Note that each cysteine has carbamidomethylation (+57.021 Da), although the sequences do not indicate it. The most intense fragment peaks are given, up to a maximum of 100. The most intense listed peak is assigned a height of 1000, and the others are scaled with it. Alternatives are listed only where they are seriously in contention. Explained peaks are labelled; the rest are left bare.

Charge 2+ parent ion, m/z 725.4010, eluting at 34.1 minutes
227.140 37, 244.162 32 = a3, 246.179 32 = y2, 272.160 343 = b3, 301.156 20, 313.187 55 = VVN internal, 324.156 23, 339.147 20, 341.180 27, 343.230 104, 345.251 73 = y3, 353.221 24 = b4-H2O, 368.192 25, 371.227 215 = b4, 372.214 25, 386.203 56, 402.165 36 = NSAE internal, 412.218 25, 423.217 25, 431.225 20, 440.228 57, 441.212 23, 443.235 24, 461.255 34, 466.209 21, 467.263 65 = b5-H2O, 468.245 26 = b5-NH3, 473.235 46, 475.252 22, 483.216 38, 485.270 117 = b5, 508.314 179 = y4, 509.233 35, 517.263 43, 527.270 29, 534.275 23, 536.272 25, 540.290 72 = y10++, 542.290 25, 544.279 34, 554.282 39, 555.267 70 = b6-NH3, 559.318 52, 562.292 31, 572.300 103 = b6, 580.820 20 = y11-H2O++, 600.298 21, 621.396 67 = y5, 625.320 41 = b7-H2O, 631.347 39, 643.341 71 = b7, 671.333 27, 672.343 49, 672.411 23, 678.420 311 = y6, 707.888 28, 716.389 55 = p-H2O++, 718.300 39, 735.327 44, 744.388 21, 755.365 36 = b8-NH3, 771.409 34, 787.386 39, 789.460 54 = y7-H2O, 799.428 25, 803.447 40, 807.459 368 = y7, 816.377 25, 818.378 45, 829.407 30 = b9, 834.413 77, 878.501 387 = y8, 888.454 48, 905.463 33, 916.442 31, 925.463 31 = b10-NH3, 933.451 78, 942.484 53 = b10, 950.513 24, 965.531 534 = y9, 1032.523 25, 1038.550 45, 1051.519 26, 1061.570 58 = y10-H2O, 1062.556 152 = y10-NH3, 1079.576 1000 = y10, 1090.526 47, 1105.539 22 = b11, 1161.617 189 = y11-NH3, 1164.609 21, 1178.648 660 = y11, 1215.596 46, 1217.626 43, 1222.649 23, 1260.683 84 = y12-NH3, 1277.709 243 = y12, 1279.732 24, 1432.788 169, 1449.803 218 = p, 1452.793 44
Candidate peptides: {"TAVVNSAEGLYVVK": "99%"}
Modifications: none; Chemical formula: C65H108N16O21; Precursor error: -0.0 ppm; Cleavages seen: 11 of 13; Neutral mass: 1448.787 Da

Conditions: The sample material stems from Flavobacterium johnsoniae. The proteins underwent trypsin digestion. Measurements were performed with timsTOF Pro as the instrument.